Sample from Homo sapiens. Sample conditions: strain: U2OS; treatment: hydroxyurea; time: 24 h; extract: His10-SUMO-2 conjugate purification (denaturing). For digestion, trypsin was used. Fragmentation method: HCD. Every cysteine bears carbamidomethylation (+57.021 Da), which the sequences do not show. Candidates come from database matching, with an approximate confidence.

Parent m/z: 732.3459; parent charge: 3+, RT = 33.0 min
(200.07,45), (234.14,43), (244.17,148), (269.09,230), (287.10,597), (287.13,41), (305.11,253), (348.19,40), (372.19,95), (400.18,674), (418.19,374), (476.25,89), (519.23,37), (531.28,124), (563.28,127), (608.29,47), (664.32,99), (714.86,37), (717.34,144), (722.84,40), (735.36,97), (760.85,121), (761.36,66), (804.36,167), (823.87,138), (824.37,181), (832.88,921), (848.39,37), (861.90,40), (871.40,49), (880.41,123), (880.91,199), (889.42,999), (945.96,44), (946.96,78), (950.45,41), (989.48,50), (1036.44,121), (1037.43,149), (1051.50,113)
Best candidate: [+43.0058]-SSSIIGSSSASHTSQATSGANSK (prob. 0.99)
Mods: carbamylation on the N-terminus | Monoisotopic mass: 2194.0098 Da | Precursor error: +2.8 ppm | From protein: RecQ-like DNA helicase BLM (BLM, P54132) | Position in protein: 1373-1395 | Residues the ladder does not order: S1-S2, S9-H12, S14-Q15, G19-A20, S22-K23
Ion assignments: b2-H2O = 200.07; y2 = 234.14; b3-H2O = 287.10; b3 = 305.11; y3 = 348.19; b4-H2O = 400.18; b4 = 418.19; y5 = 476.25; b5 = 531.28; y6 = 563.28; y7 = 664.32; y15^2 = 717.34; y8 = 735.36; y16^2 = 760.85; y17^2 = 804.36; y18-H2O^2 = 823.87; y18-NH3^2 = 824.37; y18^2 = 832.88; y19-H2O^2 = 880.41; y19-NH3^2 = 880.91; y19^2 = 889.42; y20^2 = 945.96; y10 = 950.45; y21^2 = 989.48; y11 = 1051.50